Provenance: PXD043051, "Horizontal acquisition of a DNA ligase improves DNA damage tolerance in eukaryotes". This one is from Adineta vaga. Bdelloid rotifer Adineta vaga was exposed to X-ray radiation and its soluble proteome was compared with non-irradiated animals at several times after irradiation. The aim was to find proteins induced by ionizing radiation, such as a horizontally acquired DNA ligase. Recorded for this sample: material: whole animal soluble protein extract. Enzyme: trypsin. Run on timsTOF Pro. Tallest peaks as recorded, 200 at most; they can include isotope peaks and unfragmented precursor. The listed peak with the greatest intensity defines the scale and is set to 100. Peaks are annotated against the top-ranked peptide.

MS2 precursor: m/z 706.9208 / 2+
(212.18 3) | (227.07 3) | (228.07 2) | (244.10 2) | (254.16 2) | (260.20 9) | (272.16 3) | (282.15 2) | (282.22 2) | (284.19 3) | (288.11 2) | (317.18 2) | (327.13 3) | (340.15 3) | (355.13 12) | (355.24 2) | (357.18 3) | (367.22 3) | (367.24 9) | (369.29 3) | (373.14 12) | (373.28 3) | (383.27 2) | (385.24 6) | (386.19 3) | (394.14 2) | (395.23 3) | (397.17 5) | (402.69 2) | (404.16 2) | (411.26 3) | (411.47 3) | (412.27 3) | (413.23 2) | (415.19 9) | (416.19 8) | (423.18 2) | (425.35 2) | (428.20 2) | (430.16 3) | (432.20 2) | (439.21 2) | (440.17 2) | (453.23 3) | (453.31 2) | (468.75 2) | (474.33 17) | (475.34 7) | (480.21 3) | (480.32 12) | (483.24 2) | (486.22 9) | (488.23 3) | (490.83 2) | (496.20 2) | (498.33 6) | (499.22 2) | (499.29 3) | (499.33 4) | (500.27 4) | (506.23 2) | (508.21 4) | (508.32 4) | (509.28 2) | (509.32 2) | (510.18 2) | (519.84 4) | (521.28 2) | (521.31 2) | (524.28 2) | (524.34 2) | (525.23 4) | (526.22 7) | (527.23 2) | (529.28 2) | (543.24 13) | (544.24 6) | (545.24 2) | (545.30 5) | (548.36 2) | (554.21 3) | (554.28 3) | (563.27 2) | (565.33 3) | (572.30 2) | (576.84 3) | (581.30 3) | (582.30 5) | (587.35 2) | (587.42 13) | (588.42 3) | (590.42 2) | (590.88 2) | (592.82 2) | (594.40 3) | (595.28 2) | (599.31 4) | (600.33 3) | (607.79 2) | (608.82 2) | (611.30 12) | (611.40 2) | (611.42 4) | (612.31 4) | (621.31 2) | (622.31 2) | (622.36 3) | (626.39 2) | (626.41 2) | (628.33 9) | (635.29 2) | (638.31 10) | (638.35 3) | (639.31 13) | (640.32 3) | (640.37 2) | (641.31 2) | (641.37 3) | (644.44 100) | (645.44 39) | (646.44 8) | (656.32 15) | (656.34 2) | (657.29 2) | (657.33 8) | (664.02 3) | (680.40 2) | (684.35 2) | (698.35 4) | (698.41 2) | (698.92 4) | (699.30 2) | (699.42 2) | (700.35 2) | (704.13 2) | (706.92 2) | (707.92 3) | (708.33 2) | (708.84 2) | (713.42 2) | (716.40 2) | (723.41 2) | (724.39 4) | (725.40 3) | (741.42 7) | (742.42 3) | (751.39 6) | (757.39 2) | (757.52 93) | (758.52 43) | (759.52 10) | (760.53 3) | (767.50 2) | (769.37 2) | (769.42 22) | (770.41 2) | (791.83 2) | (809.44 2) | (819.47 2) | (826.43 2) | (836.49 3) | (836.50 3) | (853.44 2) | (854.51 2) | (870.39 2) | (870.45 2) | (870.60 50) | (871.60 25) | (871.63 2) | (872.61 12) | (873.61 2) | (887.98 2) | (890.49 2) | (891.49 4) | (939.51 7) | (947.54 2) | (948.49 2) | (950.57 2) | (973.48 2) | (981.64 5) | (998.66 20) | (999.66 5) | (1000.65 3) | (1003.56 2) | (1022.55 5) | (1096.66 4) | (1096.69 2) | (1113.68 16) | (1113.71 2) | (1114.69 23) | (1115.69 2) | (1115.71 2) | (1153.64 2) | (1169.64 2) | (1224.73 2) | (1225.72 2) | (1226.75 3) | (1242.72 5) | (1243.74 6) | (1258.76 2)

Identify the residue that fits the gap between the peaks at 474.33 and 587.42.
The interval measures 113.09 and matches leucine or isoleucine (L/I), residue mass 113.08.

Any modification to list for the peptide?
No reportable modification.

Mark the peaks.
y2: 260.20
a3: 272.16
b3-H2O: 282.15
internal EDQ-H2O: 355.13
internal QLL: 355.24
internal DQL: 357.18
internal EDQ: 373.14
y3: 373.28
internal LGLT: 385.24
b4-H2O: 397.17
b4: 415.19
y4: 474.33
y4 M+1: 475.34
internal LEDQ: 486.22
y9-H2O²⁺: 490.83
b5-H2O: 525.23
b5-NH3: 526.22
b5-NH3 M+1: 527.23
b5: 543.24
b5 M+1: 544.24
b5 M+2: 545.24
y5: 587.42
y5 M+1: 588.42
y6-H2O: 626.41
a6: 628.33
b6-H2O: 638.31
b6-NH3: 639.31
y6: 644.44
y6 M+1: 645.44
y6 M+2: 646.44
b6: 656.32
b6 M+1: 657.33
precursor-NH3²⁺: 698.41
a7: 741.42
a7 M+1: 742.42
b7-H2O: 751.39
y7: 757.52
y7 M+1: 758.52
y7 M+2: 759.52
y7 M+3: 760.53
b7: 769.42
b8: 826.43
y8: 870.60
y8 M+1: 871.60
y8 M+2: 872.61
y8 M+3: 873.61
b9: 939.51
y9-NH3: 981.64
y9: 998.66
y9 M+1: 999.66
b10-H2O: 1022.55
y10-NH3: 1096.66
y10: 1113.68
b11: 1153.64
y11-H2O: 1224.73
y11: 1242.72

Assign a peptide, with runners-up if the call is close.
GLEDQLLGLTILK
Probability: 99%

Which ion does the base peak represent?
m/z 644.44 is identified as y6, representing the last 6 residues (GLTILK), charge 1+.

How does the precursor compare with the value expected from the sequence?
Compared with the calculated m/z (706.9216), the error amounts to -1.1 ppm.